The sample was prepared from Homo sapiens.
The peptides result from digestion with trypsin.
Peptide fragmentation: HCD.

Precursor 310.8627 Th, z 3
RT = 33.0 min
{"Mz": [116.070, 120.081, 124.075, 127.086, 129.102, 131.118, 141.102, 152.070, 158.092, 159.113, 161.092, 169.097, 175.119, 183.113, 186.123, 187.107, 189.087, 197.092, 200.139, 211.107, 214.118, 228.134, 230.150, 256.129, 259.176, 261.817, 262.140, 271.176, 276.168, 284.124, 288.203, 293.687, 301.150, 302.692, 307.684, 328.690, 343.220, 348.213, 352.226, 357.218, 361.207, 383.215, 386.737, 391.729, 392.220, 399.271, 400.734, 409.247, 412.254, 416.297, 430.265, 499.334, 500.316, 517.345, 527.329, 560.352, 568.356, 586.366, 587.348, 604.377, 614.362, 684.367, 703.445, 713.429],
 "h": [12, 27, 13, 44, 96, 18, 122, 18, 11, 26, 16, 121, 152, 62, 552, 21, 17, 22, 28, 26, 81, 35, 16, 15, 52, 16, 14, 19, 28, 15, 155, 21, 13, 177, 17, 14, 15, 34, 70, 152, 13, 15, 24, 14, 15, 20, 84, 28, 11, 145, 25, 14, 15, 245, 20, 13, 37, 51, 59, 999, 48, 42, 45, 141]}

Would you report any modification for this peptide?
None.

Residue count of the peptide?
The peptide is 8 residues long.

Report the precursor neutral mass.
Taking the proton mass 1.00728 off the m/z and then multiplying by 3 gives 929.566 Da.

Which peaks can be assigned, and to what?
158.09: y(1)-17
159.11: int. VS-28
161.09: int. ST-28
169.10: int. VS-18
175.12: y(1)
186.12: int. NV-28
187.11: int. VS
189.09: int. ST
200.14: a(2)
211.11: b(2)-17
214.12: int. NV
228.13: b(2)
230.15: int. TK
259.18: y(4)^2
271.18: y(2)-17
288.20: y(2)
293.69: y(5)-18^2
301.15: int. NVS
302.69: y(5)^2
343.22: y(6)-18^2
352.23: y(6)^2
399.27: y(3)-17
400.73: y(7)-17^2
409.25: y(7)^2
416.30: y(3)
430.27: int. STKL
499.33: y(4)-18
500.32: y(4)-17
517.35: y(4)
586.37: y(5)-18
587.35: y(5)-17
604.38: y(5)
703.45: y(6)

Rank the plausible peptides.
LNVSTKLR
Confidence in the match: very strong, 99%
Other contenders: none